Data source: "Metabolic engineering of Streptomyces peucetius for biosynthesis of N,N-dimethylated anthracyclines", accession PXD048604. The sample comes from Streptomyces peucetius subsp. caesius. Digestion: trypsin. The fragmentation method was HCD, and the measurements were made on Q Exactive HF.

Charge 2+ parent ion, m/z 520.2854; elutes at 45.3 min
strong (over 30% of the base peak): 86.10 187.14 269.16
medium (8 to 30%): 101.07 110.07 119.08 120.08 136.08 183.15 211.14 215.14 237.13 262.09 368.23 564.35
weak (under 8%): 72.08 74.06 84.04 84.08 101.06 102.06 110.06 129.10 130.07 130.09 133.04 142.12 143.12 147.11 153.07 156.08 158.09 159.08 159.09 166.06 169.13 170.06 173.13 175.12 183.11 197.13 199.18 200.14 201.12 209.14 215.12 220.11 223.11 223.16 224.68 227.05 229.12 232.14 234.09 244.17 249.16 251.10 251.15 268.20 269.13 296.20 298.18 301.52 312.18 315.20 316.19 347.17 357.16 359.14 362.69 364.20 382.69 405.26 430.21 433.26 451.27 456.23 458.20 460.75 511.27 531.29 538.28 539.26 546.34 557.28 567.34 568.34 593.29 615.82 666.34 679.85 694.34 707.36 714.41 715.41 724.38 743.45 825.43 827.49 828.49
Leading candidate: TLTC(cam)PVVHL - 0.99
Modified residues: carbamidomethylation on C4
Chemical formula: C46H78N12O13S
Theoretical neutral mass: 1038.5532 Da
Share of listed intensity explained: 59%
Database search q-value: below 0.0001
From protein: Lrp/AsnC ligand binding domain-containing protein (OGH68_26370, A0ABY6ICA3)
Residues: 69-77
Precursor neutral mass: 1038.556 Da
Ions assigned:
  72.08 imm V
  74.06 a1
  86.10 imm L/I
  110.07 imm H
  133.04 imm C(cam)
  187.14 a2
  197.13 b2-H2O
  209.14 VH-CO internal
  215.14 b2
  234.09 TC(cam)-CO internal
  237.13 VH internal
  251.15 y2-H2O
  262.09 TC(cam) internal
  269.16 y2
  296.20 PVV internal
  298.18 b3-H2O
  316.19 b3
  357.16 C(cam)PV internal
  362.69 y6++
  368.23 y3
  433.26 PVVH internal
  456.23 C(cam)PVV internal
  458.20 b4-H2O
  460.75 y8-H2O++
  564.35 y5
  724.38 y6
  825.43 y7